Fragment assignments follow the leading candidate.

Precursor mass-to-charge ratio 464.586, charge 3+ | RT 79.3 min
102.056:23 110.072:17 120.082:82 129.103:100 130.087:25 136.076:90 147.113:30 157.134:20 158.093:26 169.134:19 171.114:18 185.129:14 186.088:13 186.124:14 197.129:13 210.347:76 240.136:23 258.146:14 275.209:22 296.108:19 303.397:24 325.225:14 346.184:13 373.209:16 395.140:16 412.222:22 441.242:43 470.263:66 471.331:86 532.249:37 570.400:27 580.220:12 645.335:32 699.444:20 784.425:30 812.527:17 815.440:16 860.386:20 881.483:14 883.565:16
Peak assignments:
* 129.103 = y1-H2O
* 136.076 = Imm-Y
* 471.331 = y4
* 147.113 = y1
* 570.400 = y5
* 158.093 = a2
* 130.087 = y1-NH3
* 102.056 = Imm-E
* 275.209 = y2
* 699.444 = y6
* 812.527 = y7
* 395.140 = internal AC[Carbamidomethyl]Y
* 883.565 = y8
* 325.225 = internal PVK
* 186.088 = b2
* 580.220 = b5
ID: NAC[Carbamidomethyl]YALEVPVKK, 99%
Formula: C62H102N16O18S | Monoisotopic mass: 1390.7279 Da | Bonds covered: 8 of 11 | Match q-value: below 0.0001 | Organism: Drosophila melanogaster | Measured neutral mass: 1390.736 Da | Order taken from the database: N1-A2, C3-Y4, P9-V10

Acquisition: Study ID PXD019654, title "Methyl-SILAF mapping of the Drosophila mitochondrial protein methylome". Sample origin: Drosophila melanogaster. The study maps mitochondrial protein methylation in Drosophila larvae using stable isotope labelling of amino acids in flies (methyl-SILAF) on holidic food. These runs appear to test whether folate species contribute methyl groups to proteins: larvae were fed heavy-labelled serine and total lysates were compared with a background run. The peptides come from proteins digested with trypsin. Precursor fragmentation: HCD.